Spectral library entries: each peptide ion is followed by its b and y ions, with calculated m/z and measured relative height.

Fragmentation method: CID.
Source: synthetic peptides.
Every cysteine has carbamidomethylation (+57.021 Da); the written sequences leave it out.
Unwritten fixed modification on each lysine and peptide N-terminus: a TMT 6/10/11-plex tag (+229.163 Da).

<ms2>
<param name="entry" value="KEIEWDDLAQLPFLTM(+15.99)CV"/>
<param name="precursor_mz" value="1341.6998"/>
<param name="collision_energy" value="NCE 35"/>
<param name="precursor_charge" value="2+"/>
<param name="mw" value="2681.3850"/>
<masses>1799.994 883.405 900.501 1686.910 1374.731 1259.704 1558.852 843.959 1487.815 996.489 958.597 1079.103 829.555 1144.677 1022.561 716.471 779.930 1129.627 526.200 587.428 639.284 949.027 1308.669 1124.548 1195.585 425.152 1203.145 786.352 1283.160 1423.696</masses>
<heights>999 709 509 500 380 360 270 260 190 180 170 120 90 90 80 70 70 70 50 50 50 50 50 40 40 30 30 20 20 20</heights>
<annotation>"b11" "y7" "b11++" "b10" "b7" "b6" "b9" "b10++" "b8" "y8" "b4" "b14++" "b3" "b5" "b13++" "b2" "b9++" "b15++" "y4" "b1" "y5" "b12++" "y11" "y9" "y10" "y3" "b16++" "y6" "b17++" "y12"</annotation>
</ms2>

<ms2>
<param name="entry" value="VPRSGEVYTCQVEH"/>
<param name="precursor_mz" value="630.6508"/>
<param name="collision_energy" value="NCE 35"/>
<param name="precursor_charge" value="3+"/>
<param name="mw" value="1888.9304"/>
<masses>867.938 753.882 803.416 609.838 689.853 559.314 428.248 611.264 285.119 329.239 477.782 773.325 781.357 855.489 936.388</masses>
<heights>999 410 410 110 80 50 30 30 20 20 20 20 20 20 10</heights>
<annotation>"b13++" "b11++" "b12++" "b9++" "b10++" "b8++" "b6++" "y10++" "y2" "b1" "b7++" "y6" "y13++" "b6" "y7"</annotation>
</ms2>

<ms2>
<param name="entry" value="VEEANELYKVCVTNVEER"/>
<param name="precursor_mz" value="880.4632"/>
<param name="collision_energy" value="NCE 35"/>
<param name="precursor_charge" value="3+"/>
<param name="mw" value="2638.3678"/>
<masses>1168.614 817.464 767.930 1156.076 1006.462 1105.531 1054.559 1027.033 1233.135 901.446 1091.554 947.013 897.479 813.430 587.324 304.162 1014.531 747.363 1104.093 731.898 772.404 458.281 997.537 846.432 1177.594 869.972 658.361 991.514 934.493 329.239 646.315 1462.789 1625.852 433.204 532.273 1633.920 1534.852 1738.936</masses>
<heights>999 629 599 509 500 440 430 420 410 400 340 330 310 250 230 220 220 200 200 190 190 180 180 170 150 140 110 110 100 90 80 60 50 40 30 30 20 20</heights>
<annotation>"b16++" "b10++" "b9++" "y17++" "y8" "y9" "b14++" "y15++" "b17++" "b6" "y16++" "b12++" "b11++" "y11++" "b3" "y2" "b7" "y6" "b15++" "y10++" "b5" "b2" "b13++" "y7" "b8" "y12++" "b4" "y14++" "y13++" "b1" "y5" "y10" "y11" "y3" "y4" "b10" "b9" "y12"</annotation>
</ms2>

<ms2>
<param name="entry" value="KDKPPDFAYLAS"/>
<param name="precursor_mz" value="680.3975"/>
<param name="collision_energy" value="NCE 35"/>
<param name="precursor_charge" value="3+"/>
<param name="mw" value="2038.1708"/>
<masses>875.511 932.053 793.979 684.926 530.360 351.731 702.455 758.461 980.472 967.571 1337.730</masses>
<heights>999 512 384 282 256 205 51 51 51 26 26</heights>
<annotation>"b9++" "b10++" "b8++" "b6++" "b3++" "b2++" "b2" "b7++" "y9" "b11++" "y10"</annotation>
</ms2>

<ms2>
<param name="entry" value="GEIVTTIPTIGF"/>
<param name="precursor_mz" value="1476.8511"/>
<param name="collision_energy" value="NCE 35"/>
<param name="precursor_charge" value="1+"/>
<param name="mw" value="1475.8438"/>
<masses>943.566 830.482 1254.751 628.387 729.434 529.318 1141.667 1311.772 416.234 1040.619 534.292</masses>
<heights>999 380 320 200 160 120 100 90 40 20 10</heights>
<annotation>"b7" "b6" "b10" "b4" "b5" "b3" "b9" "b11" "b2" "b8" "y5"</annotation>
</ms2>

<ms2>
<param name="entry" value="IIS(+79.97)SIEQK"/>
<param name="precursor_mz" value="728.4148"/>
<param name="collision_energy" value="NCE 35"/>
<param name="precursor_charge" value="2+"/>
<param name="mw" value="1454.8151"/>
<masses>343.254 833.493 633.377 504.334 710.369 456.338 376.276 952.495 1000.491 746.461 823.453 1080.554 1113.575 623.337 373.734 557.291</masses>
<heights>999 799 490 400 370 320 310 220 180 160 110 110 110 30 20 20</heights>
<annotation>"b1" "y5" "y3" "y2" "b4" "b2" "y1" "b6" "y6" "y4" "b5" "b7" "y7" "b3" "y4++" "y7++"</annotation>
</ms2>

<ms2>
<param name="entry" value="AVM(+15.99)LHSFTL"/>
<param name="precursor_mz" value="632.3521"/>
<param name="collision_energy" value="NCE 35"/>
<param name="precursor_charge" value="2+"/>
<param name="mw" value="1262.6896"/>
<masses>566.805 442.747 516.281 399.231 797.454 660.395 547.311 400.276 604.309 884.486 233.150 467.250 301.207 380.218 717.393 864.428</masses>
<heights>999 896 740 465 362 258 172 138 138 103 52 34 17 17 17 17</heights>
<annotation>"b8++" "b6++" "b7++" "b5++" "b5" "b4" "b3" "b2" "y5" "b6" "y2" "y4" "b1" "y3" "y6" "y7"</annotation>
</ms2>

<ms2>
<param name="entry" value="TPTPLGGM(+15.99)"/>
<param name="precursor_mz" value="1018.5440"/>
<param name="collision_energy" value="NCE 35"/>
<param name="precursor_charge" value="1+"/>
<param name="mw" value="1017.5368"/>
<masses>688.333 529.318 490.233 739.455 853.498 796.477 331.218 591.281 626.371 393.180</masses>
<heights>999 529 490 450 430 260 130 30 20 10</heights>
<annotation>"y7" "b3" "y5" "b5" "b7" "b6" "b1" "y6" "b4" "y4"</annotation>
</ms2>